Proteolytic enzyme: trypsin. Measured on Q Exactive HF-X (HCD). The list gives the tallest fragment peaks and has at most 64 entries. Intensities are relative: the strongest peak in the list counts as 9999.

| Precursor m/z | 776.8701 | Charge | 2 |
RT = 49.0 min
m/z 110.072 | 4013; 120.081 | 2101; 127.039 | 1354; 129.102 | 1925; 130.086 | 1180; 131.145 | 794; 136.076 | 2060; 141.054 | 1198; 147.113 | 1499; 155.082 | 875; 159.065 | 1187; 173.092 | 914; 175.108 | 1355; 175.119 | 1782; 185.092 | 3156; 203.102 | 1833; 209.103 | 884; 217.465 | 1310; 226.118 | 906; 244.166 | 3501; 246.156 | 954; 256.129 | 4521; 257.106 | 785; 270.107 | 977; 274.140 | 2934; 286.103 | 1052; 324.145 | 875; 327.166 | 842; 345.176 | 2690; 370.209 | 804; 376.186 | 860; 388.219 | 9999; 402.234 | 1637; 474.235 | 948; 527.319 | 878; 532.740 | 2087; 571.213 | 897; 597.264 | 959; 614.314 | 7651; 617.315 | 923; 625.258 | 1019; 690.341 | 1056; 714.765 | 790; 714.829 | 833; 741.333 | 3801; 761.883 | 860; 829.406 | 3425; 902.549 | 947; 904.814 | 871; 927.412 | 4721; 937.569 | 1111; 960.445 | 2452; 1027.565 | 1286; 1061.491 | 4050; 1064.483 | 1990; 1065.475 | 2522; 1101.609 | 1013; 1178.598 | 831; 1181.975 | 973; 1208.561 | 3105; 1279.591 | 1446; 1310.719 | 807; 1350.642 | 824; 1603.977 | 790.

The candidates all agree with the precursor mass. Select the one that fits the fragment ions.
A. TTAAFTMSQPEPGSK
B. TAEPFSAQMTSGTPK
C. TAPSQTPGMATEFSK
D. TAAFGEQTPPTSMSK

A
Ion matches (b and y): 12 for A, 5 for B, 2 for C and 2 for D.

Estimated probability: 99%
Ion assignments: 147.113 -> y1 | 388.219 -> y4 | 614.314 -> y6 | 829.406 -> y8 | 960.445 -> y9 | 1061.491 -> y10 | 1208.561 -> y11 | 1279.591 -> y12 | 1350.642 -> y13 | 203.102 -> b2 | 274.140 -> b3 | 345.176 -> b4 | 129.102 -> y1-H2O | 130.086 -> y1-NH3 | 370.209 -> y4-H2O | 185.092 -> b2-H2O | 256.129 -> b3-H2O | 327.166 -> b4-H2O | 474.235 -> b5-H2O | 175.108 -> a2 | 155.082 -> PG internal | 173.092 -> TA internal | 226.118 -> QP internal | 120.081 -> immonium F